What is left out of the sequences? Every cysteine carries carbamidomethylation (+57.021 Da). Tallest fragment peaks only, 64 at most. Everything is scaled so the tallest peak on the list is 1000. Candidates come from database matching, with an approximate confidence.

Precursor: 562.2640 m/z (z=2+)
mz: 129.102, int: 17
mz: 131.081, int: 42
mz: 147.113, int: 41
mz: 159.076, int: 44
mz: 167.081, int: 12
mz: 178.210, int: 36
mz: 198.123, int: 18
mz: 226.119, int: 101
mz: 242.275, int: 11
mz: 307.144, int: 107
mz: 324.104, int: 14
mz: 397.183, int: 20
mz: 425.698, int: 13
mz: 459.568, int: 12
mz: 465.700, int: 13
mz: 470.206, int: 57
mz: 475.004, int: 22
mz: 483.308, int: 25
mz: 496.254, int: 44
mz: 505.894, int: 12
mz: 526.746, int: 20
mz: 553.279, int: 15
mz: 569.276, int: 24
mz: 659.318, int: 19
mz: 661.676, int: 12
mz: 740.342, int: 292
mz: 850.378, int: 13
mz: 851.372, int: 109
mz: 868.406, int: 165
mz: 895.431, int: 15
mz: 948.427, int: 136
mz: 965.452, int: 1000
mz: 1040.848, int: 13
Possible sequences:
1) ASPQGNVYCK 99%
Mods: only the fixed ones | Chemical formula: C47H74N14O16S | Precursor error: +0.6 ppm | Backbone bonds with an ion: 8 of 9 | Measured neutral mass: 1122.513 Da
Interpreted peaks:
965.452 y8
740.342 y6
868.406 y7
948.427 y8-17
851.372 y7-17
307.144 y2
226.119 internal-PQ
470.206 y3
159.076 b2
496.254 internal-PQGNV
131.081 a2
147.113 y1
569.276 y4
526.746 y9^2
397.183 internal-PQGN
659.318 internal-PQGNVY
198.123 internal-PQ-28
129.102 y1-18
324.104 internal-YC

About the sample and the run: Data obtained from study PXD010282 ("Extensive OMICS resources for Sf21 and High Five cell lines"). Species listed for the study: Spodoptera frugiperda and Trichoplusia ni. Recorded for this sample: strain: High Five; material: cells; extract: tryptic peptides, high pH reversed-phase prefractionated; method: MaxQuant Andromeda peak list, HCD FTMS. Proteins were cut into peptides with trypsin. Peaks come from MaxQuant's processed lists, in which most multiply charged fragments are given as 1+.